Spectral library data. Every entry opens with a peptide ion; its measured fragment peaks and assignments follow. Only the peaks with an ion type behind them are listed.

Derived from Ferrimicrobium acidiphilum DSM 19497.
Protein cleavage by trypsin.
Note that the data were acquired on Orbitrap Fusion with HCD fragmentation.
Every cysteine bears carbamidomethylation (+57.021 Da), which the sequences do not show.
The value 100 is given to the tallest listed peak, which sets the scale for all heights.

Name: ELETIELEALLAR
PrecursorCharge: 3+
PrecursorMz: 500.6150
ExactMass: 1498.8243
msms:
  175.118: 12  # y1
  215.138: 18  # a2
  225.123: 10  # b2-H2O
  246.155: 23  # y2
  354.163: 10  # b3-H2O
  359.240: 70  # y3
  455.214: 26  # b4-H2O
  472.325: 51  # y4
  543.361: 100  # y5
  568.297: 28  # b5-H2O
  654.393: 14  # y6-H2O
  672.404: 57  # y6
  697.343: 24  # b6-H2O
  715.353: 25  # b6
  785.487: 27  # y7
Estimated confidence: 99%

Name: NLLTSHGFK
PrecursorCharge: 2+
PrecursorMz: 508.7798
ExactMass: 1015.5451
msms:
  130.087: 4  # y1-NH3
  147.112: 5  # y1
  200.139: 86  # a2
  228.134: 29  # b2
  351.203: 8  # y3
  395.218: 9  # y7++
  488.262: 12  # y4
  575.296: 15  # y5
  676.344: 65  # y6
  771.412: 7  # y7-H2O
  789.429: 100  # y7
Estimated confidence: 99%

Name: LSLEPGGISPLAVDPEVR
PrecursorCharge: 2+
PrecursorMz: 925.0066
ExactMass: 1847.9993
msms:
  183.148: 5  # PL-CO internal
  201.124: 12  # b2
  211.143: 5  # PL internal
  296.197: 19  # b3-H2O
  314.208: 5  # b3
  325.186: 5  # PGGI internal
  412.220: 12  # PGGIS internal
  443.253: 10  # b4
  500.283: 51  # y4
  615.312: 9  # y5
  636.330: 5  # b7-H2O
  703.888: 58  # y14++
  767.431: 9  # b8
  785.415: 6  # y7
  995.553: 54  # y9
  1082.587: 49  # y10
  1252.694: 7  # y12
  1309.725: 10  # y13
  1406.764: 100  # y14
Estimated confidence: 99%